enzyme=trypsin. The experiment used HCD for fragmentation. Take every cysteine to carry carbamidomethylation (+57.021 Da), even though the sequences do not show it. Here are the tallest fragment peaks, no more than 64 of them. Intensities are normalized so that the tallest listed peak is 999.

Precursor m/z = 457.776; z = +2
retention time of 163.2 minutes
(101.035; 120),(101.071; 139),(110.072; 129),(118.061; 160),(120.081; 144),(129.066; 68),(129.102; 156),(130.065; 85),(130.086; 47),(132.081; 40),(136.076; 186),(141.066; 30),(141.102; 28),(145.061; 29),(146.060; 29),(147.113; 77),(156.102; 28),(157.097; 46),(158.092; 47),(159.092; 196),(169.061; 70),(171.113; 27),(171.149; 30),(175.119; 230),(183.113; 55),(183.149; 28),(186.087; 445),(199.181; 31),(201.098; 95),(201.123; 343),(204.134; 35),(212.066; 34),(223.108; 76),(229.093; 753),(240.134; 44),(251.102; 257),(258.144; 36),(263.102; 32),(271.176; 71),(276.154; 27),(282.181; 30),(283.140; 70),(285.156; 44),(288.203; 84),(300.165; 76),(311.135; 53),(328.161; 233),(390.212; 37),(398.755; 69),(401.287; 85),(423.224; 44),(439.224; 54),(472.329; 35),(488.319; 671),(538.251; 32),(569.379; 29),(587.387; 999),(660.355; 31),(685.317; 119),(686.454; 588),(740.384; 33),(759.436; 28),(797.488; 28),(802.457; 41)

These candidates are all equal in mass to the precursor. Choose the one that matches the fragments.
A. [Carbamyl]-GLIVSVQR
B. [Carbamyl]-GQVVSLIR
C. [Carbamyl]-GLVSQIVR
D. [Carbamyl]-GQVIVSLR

Candidate B.

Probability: 0.99
Fragment assignments: b1+ (101.035); imm(Q) (101.071); y1-NH3+ (158.092); y1+ (175.119); int(SL-H2O) (183.113); a2+ (201.098); int(SL) (201.123); b2-NH3+ (212.066); b2+ (229.093); y2-NH3+ (271.176); y2+ (288.203); a3+ (300.165); b3-NH3+ (311.135); b3+ (328.161); y7-H2O++ (398.755); y3+ (401.287); y4+ (488.319); y5-H2O+ (569.379); y5+ (587.387); y6+ (686.454); y7-NH3+ (797.488)